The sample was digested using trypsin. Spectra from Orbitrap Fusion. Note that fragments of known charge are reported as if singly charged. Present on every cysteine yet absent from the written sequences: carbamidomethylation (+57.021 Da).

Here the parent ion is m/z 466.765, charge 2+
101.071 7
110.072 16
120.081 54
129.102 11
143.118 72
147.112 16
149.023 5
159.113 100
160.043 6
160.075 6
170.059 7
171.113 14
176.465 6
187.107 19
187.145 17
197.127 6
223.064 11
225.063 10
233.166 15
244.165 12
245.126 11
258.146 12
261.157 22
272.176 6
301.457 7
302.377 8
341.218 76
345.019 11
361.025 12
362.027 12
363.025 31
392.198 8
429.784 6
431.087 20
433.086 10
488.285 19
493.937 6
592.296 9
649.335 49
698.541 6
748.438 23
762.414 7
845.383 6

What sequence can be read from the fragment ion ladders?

The neutral mass of the precursor (m/z 466.765, 2+) is 931.515 Da.

y ladder, read from the C-terminal end, beginning with water plus a proton (19.018):
y1 147.112: +128.094 = K
y? 261.157: +114.045 = tentatively N, or G + G
y? 392.198: +131.041 = M
y? 649.335: +257.137 = possibly E + K, or R + T
y? 762.414: +113.079 = L/I
Delta (MH+ - last y): 170.11 = possibly A + V, or G + L/I

b series read N-terminus first; origin at a proton (1.007):
b2 171.113: +170.106 = possibly A + V, or G + L/I
b4 341.218: +170.105 = possibly A + V, or G + L/I

The complement of y 649.335 lies 57.02 from b 341.218: G
The complement of y 392.198 lies 200.11 from b 341.218: possibly L/I + S, or T + V

What the steps support is [170.106]LG[200.11]M[114.045]K; they leave the rest open. Each L may be isoleucine.

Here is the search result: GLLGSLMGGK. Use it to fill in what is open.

Gap 170.106 -> GL (170.106)
Gap 200.11 -> SL (200.116)
Gap 114.045 -> GG (114.043)
The whole peptide comes to 931.516 Da, against 931.515 measured.

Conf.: 99%
Interpreted peaks:
m/z 147.112: y_1
m/z 261.157: y_3
m/z 392.198: y_4
m/z 649.335: y_7
m/z 762.414: y_8
m/z 171.113: b_2
m/z 341.218: b_4
m/z 129.102: y_1-H2O
m/z 187.107: y_2-NH3
m/z 143.118: a_2
m/z 258.146: int. LGS